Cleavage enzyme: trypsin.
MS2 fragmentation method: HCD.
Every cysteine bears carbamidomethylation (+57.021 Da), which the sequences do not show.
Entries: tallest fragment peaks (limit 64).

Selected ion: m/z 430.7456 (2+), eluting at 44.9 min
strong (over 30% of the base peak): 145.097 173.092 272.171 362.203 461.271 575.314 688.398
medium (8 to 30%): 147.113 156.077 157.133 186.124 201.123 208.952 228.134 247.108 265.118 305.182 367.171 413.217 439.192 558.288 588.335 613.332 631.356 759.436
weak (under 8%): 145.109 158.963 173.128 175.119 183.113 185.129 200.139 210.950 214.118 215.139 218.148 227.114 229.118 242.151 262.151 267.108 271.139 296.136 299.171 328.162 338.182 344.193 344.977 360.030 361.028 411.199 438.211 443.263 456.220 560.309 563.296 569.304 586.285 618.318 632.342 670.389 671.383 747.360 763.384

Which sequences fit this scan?
TALNVGSAK [secure]

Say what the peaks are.
147.113 = y1, 218.148 = y2, 305.182 = y3, 362.203 = y4, 461.271 = y5, 575.314 = y6, 688.398 = y7, 759.436 = y8, 173.092 = b2, 200.139 = y2-H2O, 201.123 = y2-NH3, 344.193 = y4-H2O, 443.263 = y5-H2O, 558.288 = y6-NH3, 670.389 = y7-H2O, 145.097 = a2, 157.133 = int. AL-CO, 185.129 = int. AL, 186.124 = int. NV-CO, 214.118 = int. NV, 228.134 = int. LN, 271.139 = int. NVG, 299.171 = int. ALN

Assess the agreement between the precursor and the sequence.
Computed m/z 430.7454, giving +0.4 ppm error.

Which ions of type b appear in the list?
b2.

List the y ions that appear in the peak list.
y1, y2, y3, y4, y5, y6, y7 and y8.